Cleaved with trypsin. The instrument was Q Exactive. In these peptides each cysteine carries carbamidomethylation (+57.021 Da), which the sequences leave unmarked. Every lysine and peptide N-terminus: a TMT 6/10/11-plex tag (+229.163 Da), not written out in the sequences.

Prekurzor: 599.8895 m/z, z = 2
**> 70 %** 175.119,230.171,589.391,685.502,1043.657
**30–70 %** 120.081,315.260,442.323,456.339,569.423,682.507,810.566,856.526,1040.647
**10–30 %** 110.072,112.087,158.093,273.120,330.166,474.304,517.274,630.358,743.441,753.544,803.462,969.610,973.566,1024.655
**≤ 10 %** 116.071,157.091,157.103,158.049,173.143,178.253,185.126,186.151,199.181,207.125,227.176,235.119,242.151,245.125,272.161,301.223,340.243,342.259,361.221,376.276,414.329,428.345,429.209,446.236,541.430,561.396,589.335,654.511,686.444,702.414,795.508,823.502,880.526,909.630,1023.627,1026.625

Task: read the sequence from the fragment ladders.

The precursor at m/z 599.8895, charge 2+, has a neutral mass of 1197.764 Da.

The y ladder begins at 19.018 (water plus a proton) and is read from the C-terminus:
y1 175.119: +156.101 = R
y ion 446.236: +271.117 = a gap that could be D + R
y ion 517.274: +71.038 = A
y ion 630.358: +113.084 = L/I
y ion 743.441: +113.083 = L/I
y ion 856.526: +113.085 = L/I
From the final y ion to the whole peptide (MH+): 342.25 = L/I with the terminal +229.16

We read the b series from the N-terminus, starting from a proton (1.007):
b2 456.339: +455.332 = perhaps L/I + L/I, after taking off the terminal +229.16
b3 569.423: +113.084 = L/I
b4 682.507: +113.084 = L/I
b5 753.544: +71.037 = A
b6 810.566: +57.022 = G
b7 909.630: +99.064 = V
b8 1024.655: +115.025 = D
From the final b ion to the full peptide (MH+, water subtracted): 156.11 = R

Record: peptide LLLLAGVDR, matched; mass 1197.765 Da, calculated. These steps cannot tell L from I.

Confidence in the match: confident, 99%
Explained peaks:
immonium R-NH3	112.087
y1-NH3	158.093
y1	175.119
internal LL-CO	199.181
internal LL	227.176
whole tag	230.171
internal LAG	242.151
y2-NH3	273.120
a1	315.260
a2	428.345
y4-NH3	429.209
y4	446.236
b2	456.339
y5	517.274
a3	541.430
b3	569.423
y6	630.358
a4	654.511
b4	682.507
y7	743.441
b5	753.544
b6	810.566
y8	856.526
b7	909.630
b8	1024.655